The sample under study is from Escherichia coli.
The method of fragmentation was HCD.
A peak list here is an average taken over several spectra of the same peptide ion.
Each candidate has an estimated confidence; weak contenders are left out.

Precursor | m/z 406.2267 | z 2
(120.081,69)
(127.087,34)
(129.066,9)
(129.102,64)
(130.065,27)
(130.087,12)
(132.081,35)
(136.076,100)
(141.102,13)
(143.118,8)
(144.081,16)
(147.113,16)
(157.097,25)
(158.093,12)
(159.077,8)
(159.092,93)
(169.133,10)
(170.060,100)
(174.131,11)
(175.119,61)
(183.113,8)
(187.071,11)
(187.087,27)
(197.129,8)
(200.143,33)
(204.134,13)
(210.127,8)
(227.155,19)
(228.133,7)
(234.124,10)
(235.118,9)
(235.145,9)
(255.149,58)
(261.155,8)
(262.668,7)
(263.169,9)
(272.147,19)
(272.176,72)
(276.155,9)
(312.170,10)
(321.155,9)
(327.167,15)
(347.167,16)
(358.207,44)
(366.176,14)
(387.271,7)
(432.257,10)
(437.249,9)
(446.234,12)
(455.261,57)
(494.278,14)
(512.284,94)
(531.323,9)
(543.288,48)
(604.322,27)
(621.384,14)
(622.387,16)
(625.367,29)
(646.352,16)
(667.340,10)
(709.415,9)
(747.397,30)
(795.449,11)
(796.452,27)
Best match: WIGPPGGK
P(correct): 0.99
Modified residues: none | Calculated mass: 810.4388 Da | Explained intensity: 31%
Assignments:
- 512.284: y6
- 159.092: immonium W
- 272.176: a2
- 129.102: y1-H2O
- 455.261: y5
- 358.207: y4
- 625.367: y7
- 147.113: y1
- 204.134: y2
- 130.087: y1-NH3
- 261.155: y3
- 228.133: y5++